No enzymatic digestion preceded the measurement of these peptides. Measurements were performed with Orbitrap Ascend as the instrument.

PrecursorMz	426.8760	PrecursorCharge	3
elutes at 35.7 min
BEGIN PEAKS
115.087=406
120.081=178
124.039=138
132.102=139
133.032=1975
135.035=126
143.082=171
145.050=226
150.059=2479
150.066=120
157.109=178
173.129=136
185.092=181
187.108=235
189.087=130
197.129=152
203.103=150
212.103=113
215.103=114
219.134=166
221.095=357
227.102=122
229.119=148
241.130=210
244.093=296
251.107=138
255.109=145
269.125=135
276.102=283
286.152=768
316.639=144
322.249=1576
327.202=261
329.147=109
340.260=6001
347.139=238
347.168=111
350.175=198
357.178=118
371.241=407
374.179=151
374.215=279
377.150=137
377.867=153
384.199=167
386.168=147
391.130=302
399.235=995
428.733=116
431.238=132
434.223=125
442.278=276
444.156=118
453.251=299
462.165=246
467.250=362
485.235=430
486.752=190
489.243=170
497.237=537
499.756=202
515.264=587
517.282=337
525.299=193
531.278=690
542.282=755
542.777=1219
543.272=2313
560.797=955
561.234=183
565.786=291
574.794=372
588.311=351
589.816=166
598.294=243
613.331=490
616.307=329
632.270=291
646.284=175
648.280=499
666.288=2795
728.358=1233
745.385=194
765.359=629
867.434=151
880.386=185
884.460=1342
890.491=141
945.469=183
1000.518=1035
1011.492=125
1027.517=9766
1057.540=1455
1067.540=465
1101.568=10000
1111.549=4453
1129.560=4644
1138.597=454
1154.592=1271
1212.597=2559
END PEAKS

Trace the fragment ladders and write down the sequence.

At charge 3+, a precursor m/z of 426.8760 gives a neutral mass of 1277.606 Da.

We read the y series from the C-terminus, starting from water plus a proton (19.018):
y1 150.059: +131.041 = M
y2 251.107: +101.048 = T
y(n) 666.288: +415.181 = a stretch of undetermined residues
y(n) 765.359: +99.071 = V
y(n) 880.386: +115.027 = D
Remaining mass between the last y ion and MH+: 398.23 = a stretch of undetermined residues

b ladder as read from the N-terminus, with a proton (1.007) as the base:
b2 286.152: +285.145 = possibly E + R, or V + W
b3 399.235: +113.083 = L/I
b5 613.331: +214.096 = possibly D + V
b6 728.358: +115.027 = D
b7 884.460: +156.102 = R
b(n) 1129.560: +245.100 = possibly M + N
Last b -> MH+ - H2O (whole peptide): 131.04 = M

Joining the ladders at b 884.460 and y 251.107: 144.05 = possibly G + S

The steps fix <285.145>LDVDR<144.05>TM, where a mass stands for residues that they leave open. Each L may be isoleucine.

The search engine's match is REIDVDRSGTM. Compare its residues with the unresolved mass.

RE accounts for the 285.145 gap (calc. 285.144).
SG accounts for the 144.05 gap (calc. 144.053).
The whole peptide comes to 1277.603 Da, against 1277.606 measured.

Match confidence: confident, 99%
Peak assignments: 150.059 is y1 | 251.107 is y2 | 666.288 is y6 | 765.359 is y7 | 880.386 is y8 | 497.237 is y9 2+ | 286.152 is b2 | 399.235 is b3 | 613.331 is b5 | 728.358 is b6 | 884.460 is b7 | 1129.560 is b10 | 377.150 is y4-H2O | 648.280 is y6-H2O | 374.179 is y7-H2O 2+ | 269.125 is b2-NH3 | 867.434 is b7-NH3 | 434.223 is b7-NH3 2+ | 1011.492 is b9-NH3 | 1111.549 is b10-H2O | 371.241 is a3 | 1101.568 is a10